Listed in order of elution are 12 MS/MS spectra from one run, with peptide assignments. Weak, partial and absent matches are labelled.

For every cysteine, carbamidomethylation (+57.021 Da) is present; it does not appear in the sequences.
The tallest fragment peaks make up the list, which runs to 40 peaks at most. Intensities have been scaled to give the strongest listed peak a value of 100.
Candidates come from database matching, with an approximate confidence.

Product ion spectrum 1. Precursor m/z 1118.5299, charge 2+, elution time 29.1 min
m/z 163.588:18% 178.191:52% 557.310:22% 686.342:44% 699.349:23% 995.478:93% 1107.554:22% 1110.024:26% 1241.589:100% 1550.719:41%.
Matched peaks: y14 (1241.589), y17 (1550.719), b5 (557.310), b6 (686.342), b9 (995.478), p-NH3²⁺ (1110.024)
Plausible peptides:
  RASLEEPPDGPSAGQATGPGEGR (60%)
  another sequence or form (40%)
Observed mass: 2235.045 Da

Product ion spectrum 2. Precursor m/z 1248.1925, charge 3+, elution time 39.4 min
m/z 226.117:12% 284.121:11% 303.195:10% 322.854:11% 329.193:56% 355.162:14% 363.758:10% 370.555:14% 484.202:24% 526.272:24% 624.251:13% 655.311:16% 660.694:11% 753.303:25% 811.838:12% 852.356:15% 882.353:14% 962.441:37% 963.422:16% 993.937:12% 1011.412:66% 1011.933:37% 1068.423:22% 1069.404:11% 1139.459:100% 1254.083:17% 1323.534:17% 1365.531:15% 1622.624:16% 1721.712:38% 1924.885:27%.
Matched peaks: y3 (329.193), y5²⁺ (284.121), y6 (624.251), y8 (852.356), b8 (753.303), b9 (882.353), b10 (1011.412), b11 (1068.423), b12 (1139.459), b14 (1365.531), b17 (1622.624), b17²⁺ (811.838), b18 (1721.712), y6-H3PO4 (526.272), y7-H3PO4 (655.311), y20-H3PO4²⁺ (962.441), b21-NH3²⁺ (993.937), internal-PQ (226.117), internal-EGAP (355.162), internal-PEGAE (484.202)
Plausible peptides:
  GAHGETEAEEGAPEGAEVPQGGEETSGAQQVEGAS(ph)PGR (85%)
  another sequence or form (15%)
Monoisotopic mass: 3741.5664 Da
Error: -2.9 ppm
Bond coverage: 12 of 37
Protein: Chloride intracellular channel protein 6 (CLIC6, Q96NY7)
Observed mass: 3741.556 Da
Order taken from the database: G1-A8, P13-E14, G15-E17, P19-Q30, V31-E32, A34-S35, P36-R38

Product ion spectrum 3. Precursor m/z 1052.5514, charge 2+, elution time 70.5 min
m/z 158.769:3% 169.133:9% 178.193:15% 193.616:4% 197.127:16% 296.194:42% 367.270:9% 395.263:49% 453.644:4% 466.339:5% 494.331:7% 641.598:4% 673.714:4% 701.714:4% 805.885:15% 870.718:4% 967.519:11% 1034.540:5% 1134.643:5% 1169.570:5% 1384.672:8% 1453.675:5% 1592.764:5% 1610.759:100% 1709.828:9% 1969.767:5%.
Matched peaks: y8 (967.519), y10 (1169.570), y13 (1384.672), y15 (1610.759), y15²⁺ (805.885), y16 (1709.828), b2 (197.127), b3 (296.194), b4 (395.263), b5 (494.331), y15-H2O (1592.764), a2 (169.133), a4 (367.270)
Plausible peptides:
  PVVVVPEGSASDTHEQAILR (90%)
Monoisotopic mass: 2103.0960 Da
Error: -3.7 ppm
Bond coverage: 7 of 19
Protein: Dolichyl-diphosphooligosaccharide--protein glycosyltransferase subunit 2 (RPN2, P04844)
Observed mass: 2103.088 Da
Order taken from the database: P1-V2, P6-E7, G8-A10, S11-D12, T13-R20

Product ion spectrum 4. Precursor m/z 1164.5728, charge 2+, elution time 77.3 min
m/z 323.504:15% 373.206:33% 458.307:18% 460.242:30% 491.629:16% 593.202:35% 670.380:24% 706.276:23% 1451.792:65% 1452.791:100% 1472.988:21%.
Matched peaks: y4 (458.307), y6 (670.380), y13 (1451.792), y13 iso1 (1452.791)
Plausible peptides:
  DLMENCIPNNQLSKPDALVR selected as M+1 (60%)
  another sequence or form (40%)
Observed mass: 2327.131 Da (M+1 peak)

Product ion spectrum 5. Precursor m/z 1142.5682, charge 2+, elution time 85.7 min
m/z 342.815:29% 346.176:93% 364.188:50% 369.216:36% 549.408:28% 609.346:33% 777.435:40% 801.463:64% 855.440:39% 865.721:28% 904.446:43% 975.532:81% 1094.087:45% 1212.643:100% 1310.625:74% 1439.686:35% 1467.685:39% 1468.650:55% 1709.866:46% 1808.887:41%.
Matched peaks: y5 (609.346), y7 (777.435), y9 (975.532), y12 (1310.625), y13 (1439.686), y17²⁺ (904.446), b3 (364.188), y12-H3PO4 (1212.643), y17-H3PO4²⁺ (855.440), b3-H2O (346.176), internal-PATV (369.216)
Plausible peptides:
  LSYLPATVEPAS(ph)PTPAHSLPR (90%)
Monoisotopic mass: 2283.1300 Da
Error: -3.6 ppm
Bond coverage: 7 of 20
Protein: Sphingosine kinase 2 (SPHK2, Q9NRA0)
Observed mass: 2283.122 Da
Order taken from the database: L1-Y3, P5-V8, P10-S12, P13-T14, P15-A16, H17-R21

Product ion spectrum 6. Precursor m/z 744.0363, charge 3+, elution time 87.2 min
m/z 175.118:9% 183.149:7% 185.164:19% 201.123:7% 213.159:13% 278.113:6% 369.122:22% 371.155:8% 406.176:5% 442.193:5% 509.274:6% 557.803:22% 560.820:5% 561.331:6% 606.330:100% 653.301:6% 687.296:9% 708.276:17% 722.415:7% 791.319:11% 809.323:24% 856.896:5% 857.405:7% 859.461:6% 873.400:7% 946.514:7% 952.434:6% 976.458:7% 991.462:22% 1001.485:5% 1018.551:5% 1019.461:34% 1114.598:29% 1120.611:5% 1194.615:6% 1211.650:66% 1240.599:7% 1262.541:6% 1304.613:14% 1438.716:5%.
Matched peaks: y1 (175.118), y6 (722.415), y8 (946.514), y9²⁺ (509.274), y10 (1114.598), y10²⁺ (557.803), y11 (1211.650), y11²⁺ (606.330), b8 (809.323), b10 (1019.461), y11-NH3 (1194.615), b3-NH3 (369.122), b7-H2O (708.276), b8-H2O (791.319), a10 (991.462), internal-SL (201.123)
Plausible peptides:
  QPCAGPDT(-h2o)PIPPASHFSLSLR (20%)
  QPCAGPD(-h2o)TPIPPASHFSLSLR (20%)
  another sequence or form (60%)
Same sequence; the site is what is uncertain.
Observed mass: 2229.087 Da

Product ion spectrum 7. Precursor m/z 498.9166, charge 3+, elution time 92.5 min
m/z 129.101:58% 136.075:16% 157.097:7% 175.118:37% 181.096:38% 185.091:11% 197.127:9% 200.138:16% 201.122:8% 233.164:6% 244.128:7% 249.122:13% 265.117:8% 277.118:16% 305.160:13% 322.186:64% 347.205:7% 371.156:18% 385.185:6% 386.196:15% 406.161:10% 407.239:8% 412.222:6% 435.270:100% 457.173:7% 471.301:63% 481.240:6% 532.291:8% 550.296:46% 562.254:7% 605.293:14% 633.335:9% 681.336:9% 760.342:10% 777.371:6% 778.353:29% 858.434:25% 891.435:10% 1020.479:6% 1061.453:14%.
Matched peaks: nothing assigned
Plausible peptides: none found
Observed mass: 1493.728 Da

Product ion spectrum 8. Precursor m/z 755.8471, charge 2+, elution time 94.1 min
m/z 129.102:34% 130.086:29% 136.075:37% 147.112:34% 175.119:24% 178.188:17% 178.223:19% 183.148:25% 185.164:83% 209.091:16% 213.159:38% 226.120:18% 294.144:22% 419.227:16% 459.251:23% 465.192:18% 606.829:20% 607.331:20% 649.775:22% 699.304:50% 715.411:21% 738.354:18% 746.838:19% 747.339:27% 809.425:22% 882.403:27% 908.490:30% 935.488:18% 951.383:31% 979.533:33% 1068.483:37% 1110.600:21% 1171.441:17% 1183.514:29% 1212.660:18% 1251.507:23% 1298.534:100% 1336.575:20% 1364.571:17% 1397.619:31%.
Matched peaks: y1 (147.112), y8 (882.403), y9 (1068.483), y10 (1183.514), y11 (1298.534), y11²⁺ (649.775), y12 (1397.619), y12²⁺ (699.304), b2 (213.159), b8 (951.383), b11 (1251.507), b12 (1364.571), y1-H2O (129.102), y1-NH3 (130.086), a2 (185.164), p-H2O²⁺ (746.838), p-NH3²⁺ (747.339)
Plausible peptides:
  IVDDWANDGWGLK with a sodium ion in place of a proton (+21.982 Da); the site is not settled (90%)
Protein: Calnexin (CANX, P27824)
Observed mass: 1509.680 Da

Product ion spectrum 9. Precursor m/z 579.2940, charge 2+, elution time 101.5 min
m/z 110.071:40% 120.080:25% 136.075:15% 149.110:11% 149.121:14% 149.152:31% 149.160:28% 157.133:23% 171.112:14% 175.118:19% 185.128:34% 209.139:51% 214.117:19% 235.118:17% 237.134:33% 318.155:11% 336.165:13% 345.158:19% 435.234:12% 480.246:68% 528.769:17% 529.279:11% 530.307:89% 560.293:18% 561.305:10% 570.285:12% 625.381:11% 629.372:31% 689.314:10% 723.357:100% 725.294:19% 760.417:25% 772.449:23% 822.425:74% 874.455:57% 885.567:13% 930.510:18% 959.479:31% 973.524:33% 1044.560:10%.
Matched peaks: y1 (175.118), y4 (560.293), y5 (723.357), y6 (822.425), y7 (959.479), y7²⁺ (480.246), y8²⁺ (528.769), b3 (336.165), b4 (435.234), b3-H2O (318.155), a2 (171.112), p-H2O²⁺ (570.285), internal-HV-CO (209.139), internal-PH (235.118), internal-HV (237.134), immonium H (110.071), immonium Y (136.075)
Plausible peptides:
  TPHVYWAQR (99%)
Monoisotopic mass: 1156.5778 Da
Error: -3.7 ppm
Bond coverage: 6 of 8
Protein: Very-long-chain (3R)-3-hydroxyacyl-CoA dehydratase 3 (HACD3, Q9P035)
Observed mass: 1156.573 Da
Order taken from the database: W6-Q8

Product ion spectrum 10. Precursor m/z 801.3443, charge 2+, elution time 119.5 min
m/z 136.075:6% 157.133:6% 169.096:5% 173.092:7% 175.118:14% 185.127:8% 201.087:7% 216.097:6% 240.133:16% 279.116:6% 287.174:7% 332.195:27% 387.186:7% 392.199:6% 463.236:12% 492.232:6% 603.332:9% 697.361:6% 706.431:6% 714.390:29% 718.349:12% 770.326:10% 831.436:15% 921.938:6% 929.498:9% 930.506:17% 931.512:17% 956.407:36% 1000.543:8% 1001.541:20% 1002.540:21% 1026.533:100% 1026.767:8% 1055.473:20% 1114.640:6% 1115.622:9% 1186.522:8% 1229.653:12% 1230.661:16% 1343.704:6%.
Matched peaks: y1 (175.118), y3 (492.232), y5 (770.326), y6 (956.407), y7 (1055.473), y8 (1186.522), b2 (201.087), a2 (173.092), immonium Y (136.075)
Plausible peptides:
  AETNMVWYDWMR (99%)
Monoisotopic mass: 1600.6803 Da
Error: -3.9 ppm
Bond coverage: 7 of 11
Protein: Xaa-Pro aminopeptidase 3 (XPNPEP3, Q9NQH7)
Observed mass: 1600.674 Da
Order taken from the database: A1-E2, T3-N4, Y8-D9, W10-M11

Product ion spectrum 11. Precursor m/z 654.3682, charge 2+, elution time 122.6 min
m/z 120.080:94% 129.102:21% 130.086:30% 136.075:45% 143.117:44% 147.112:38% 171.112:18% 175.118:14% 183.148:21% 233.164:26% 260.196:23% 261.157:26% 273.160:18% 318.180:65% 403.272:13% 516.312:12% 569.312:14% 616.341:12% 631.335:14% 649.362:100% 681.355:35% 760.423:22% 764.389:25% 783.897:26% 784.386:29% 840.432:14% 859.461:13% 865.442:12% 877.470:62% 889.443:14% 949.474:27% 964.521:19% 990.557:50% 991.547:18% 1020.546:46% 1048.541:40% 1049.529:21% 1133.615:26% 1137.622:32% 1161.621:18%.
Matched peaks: y1 (147.112), y2 (260.196), y7 (764.389), y8 (877.470), y9 (990.557), y10 (1137.622), y10²⁺ (569.312), b2 (171.112), b3 (318.180), b6 (681.355), b9 (949.474), b10 (1048.541), b11 (1161.621), y1-H2O (129.102), y1-NH3 (130.086), y8-H2O (859.461), a2 (143.117), a10 (1020.546), internal-LF-CO (233.164), internal-LF (261.157), immonium F (120.080)
Plausible peptides:
  GLFIIDPNGVIK + a sodium ion in place of a proton (+21.982 Da) (site open) (90%)
Protein: Thioredoxin-dependent peroxide reductase, mitochondrial (PRDX3, P30048)
Observed mass: 1306.722 Da

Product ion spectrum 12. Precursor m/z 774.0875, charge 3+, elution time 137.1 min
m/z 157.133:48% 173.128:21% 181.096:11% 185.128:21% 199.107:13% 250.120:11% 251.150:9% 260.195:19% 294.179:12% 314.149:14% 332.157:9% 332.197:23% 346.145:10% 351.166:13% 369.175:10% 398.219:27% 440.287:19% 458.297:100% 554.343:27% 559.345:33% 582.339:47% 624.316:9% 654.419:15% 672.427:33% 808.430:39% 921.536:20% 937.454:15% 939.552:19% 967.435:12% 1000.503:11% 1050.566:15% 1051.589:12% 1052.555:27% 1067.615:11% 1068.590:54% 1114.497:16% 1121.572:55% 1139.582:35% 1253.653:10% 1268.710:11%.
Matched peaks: y2 (260.195), y4 (458.297), y5 (559.345), y6 (672.427), y9 (939.552), y10 (1068.590), y12 (1268.710), b2 (185.128), b3 (332.197), b5 (582.339), b7 (808.430), b9 (1052.555), b10 (1139.582), y4-H2O (440.287), y6-H2O (654.419), y9-H2O (921.536), b10-H2O (1121.572), a2 (157.133), a5 (554.343), internal-TP-H2O (181.096), internal-TP (199.107), internal-LH (251.150), internal-PFS-H2O (314.149), internal-PFS (332.157), internal-FLH (398.219)
Plausible peptides:
  AIFLHPEPFSIEN(-nh3)GLLTPTLK (70%)
  another sequence or form (30%)
Observed mass: 2319.241 Da

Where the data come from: Organism of origin: Homo sapiens. Protease used: trypsin. Source instrument: Orbitrap Fusion Lumos.